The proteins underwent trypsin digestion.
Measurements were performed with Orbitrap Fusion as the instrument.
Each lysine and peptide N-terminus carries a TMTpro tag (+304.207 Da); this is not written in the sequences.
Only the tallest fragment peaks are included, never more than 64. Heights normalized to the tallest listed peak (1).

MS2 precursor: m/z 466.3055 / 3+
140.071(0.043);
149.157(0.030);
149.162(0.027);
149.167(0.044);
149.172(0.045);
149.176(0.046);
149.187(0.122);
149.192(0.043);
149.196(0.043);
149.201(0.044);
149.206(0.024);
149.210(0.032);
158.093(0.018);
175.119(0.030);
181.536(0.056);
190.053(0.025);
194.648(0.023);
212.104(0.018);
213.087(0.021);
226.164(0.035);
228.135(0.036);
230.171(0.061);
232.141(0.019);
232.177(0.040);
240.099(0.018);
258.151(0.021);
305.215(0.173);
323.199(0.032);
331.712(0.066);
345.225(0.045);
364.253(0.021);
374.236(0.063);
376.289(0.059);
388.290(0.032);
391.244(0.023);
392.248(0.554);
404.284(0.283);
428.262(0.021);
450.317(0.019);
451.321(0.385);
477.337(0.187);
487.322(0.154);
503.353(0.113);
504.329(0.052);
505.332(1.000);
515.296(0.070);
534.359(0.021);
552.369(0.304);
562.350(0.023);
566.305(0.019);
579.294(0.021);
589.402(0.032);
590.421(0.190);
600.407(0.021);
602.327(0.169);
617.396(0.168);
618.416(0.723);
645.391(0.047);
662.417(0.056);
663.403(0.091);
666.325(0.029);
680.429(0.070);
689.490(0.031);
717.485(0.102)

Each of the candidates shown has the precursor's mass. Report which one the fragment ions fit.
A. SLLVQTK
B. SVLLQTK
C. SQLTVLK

A

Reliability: almost certain, 99%
Labelled peaks: y1²⁺ at 226.164, int VQ at 228.135, tag ion at 305.215, y3-H2O²⁺ at 331.712, a1 at 364.253, b1 at 392.248, y1 at 451.321, a2 at 477.337, b2-H2O at 487.322, b2 at 505.332, y2-H2O at 534.359, y2 at 552.369, a3 at 590.421, b3-H2O at 600.407, b3 at 618.416, y3-H2O at 662.417, y3-NH3 at 663.403, y3 at 680.429, a4 at 689.490, b4 at 717.485